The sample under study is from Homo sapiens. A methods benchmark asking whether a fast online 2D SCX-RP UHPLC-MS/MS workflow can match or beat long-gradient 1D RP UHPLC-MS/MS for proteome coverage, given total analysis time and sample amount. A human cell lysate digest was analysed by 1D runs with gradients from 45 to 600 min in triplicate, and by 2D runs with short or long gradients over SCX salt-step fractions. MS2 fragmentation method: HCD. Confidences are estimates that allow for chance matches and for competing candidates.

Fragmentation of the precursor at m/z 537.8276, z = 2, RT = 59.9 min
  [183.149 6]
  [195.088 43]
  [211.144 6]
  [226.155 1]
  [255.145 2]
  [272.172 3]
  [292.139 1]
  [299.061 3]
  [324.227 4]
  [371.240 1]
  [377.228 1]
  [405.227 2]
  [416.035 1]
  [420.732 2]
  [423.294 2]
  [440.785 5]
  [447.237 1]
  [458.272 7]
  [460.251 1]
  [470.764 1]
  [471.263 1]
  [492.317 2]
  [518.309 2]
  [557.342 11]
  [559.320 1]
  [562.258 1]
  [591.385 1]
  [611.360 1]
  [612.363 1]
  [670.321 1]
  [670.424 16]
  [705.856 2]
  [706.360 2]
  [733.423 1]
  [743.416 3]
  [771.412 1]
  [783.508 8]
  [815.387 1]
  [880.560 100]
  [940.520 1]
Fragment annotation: 272.172 -> y2 | 371.240 -> y3 | 458.272 -> y4 | 557.342 -> y5 | 670.424 -> y6 | 783.508 -> y7 | 880.560 -> y8 | 440.785 -> y8^2 | 195.088 -> b2 | 292.139 -> b3 | 405.227 -> b4 | 518.309 -> b5 | 255.145 -> y2-NH3 | 377.228 -> a4 | 183.149 -> int(PL-CO) | 211.144 -> int(PL) | 324.227 -> int(PLL) | 423.294 -> int(PLLV)
Possible sequences: {"GHPLLVSVPR": "secure, 99%"}
Elemental formula: C49H83N15O12
Calculated monoisotopic mass: 1073.6346 Da
Explained intensity: 87%
Backbone bonds with an ion: 7 of 9
Source protein: Ubiquitin carboxyl-terminal hydrolase 11 (USP11, P51784)
Protein positions: 614-623
Organism: Homo sapiens